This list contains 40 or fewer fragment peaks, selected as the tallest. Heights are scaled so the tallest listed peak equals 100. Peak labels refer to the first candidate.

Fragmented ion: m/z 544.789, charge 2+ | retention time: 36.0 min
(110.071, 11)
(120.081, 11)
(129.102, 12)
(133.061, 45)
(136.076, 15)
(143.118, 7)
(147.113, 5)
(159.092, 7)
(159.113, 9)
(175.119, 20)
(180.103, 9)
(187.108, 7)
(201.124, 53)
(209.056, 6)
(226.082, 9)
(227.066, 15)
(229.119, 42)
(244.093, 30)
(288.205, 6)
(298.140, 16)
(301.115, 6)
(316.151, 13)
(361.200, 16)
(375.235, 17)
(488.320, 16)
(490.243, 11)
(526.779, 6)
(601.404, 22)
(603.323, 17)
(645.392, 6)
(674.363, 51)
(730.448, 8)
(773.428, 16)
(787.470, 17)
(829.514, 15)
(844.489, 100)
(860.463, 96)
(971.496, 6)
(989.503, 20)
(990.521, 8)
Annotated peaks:
159.092,immonium W
159.113,int. SV-CO
175.119,y1
187.108,int. SV
201.124,a2
229.119,b2
298.140,b3-H2O
316.151,b3
361.200,y2
490.243,y3
603.323,y4
674.363,y5
773.428,y6
860.463,y7
971.496,y8-H2O
989.503,y8
ID: VESVALEWR, confident
Modifications: none
Chemical formula: C49H77N13O15
Measured neutral mass: 1087.563 Da
Residues whose order the peaks leave open: none

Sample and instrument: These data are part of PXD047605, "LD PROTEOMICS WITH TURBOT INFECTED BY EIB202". The sample comes from Scophthalmus maximus. Experimental condition: material: liver lipid droplets; time: 48 hours post-injection; treatment: PBS injection (control). The digestion used trypsin. MS2 spectra: HCD, acquired on Q Exactive HF.